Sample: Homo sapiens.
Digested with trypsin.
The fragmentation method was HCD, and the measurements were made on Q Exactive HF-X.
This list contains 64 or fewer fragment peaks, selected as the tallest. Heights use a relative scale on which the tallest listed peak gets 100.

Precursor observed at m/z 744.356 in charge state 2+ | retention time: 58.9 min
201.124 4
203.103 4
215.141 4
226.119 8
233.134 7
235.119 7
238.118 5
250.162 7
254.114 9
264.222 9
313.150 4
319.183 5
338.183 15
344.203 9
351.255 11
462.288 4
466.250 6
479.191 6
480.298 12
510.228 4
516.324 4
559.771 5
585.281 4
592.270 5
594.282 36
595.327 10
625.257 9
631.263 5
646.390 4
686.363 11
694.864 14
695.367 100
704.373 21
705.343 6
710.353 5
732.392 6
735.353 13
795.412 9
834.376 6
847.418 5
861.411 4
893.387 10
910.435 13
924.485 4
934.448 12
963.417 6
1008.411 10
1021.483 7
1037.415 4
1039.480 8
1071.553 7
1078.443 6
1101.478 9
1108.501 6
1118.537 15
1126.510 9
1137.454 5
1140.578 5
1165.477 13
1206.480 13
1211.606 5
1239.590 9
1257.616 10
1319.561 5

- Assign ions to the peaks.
  264.222 → y(2) +LK(+4)
351.255 → y(3) +S
480.298 → y(4) +E
595.327 → y(5) +D
710.353 → y(6) +D
924.485 → y(8) +TL
1071.553 → y(9) +F
250.162 → b(2) +SR(+6)
893.387 → b(7)
1008.411 → b(8) +D
1137.454 → b(9) +E
462.288 → y(4)-H2O
1140.578 → y(10)-H3PO4
233.134 → b(2)-NH3
319.183 → b(3)-H3PO4
466.250 → b(4)-H3PO4
795.412 → b(7)-H3PO4
910.435 → b(8)-H3PO4
1039.480 → b(9)-H3PO4
1126.510 → b(10)-H3PO4
1206.480 → b(10)-H2O
1239.590 → b(11)-H3PO4
1319.561 → b(11)-H2O
695.367 → precursor-H3PO4++
735.353 → precursor-H2O++
201.124 → int SL
215.141 → int TL

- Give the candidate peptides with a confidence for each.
  SR(+6)S(ph)FTLDDESLK(+4)
Probability: 98%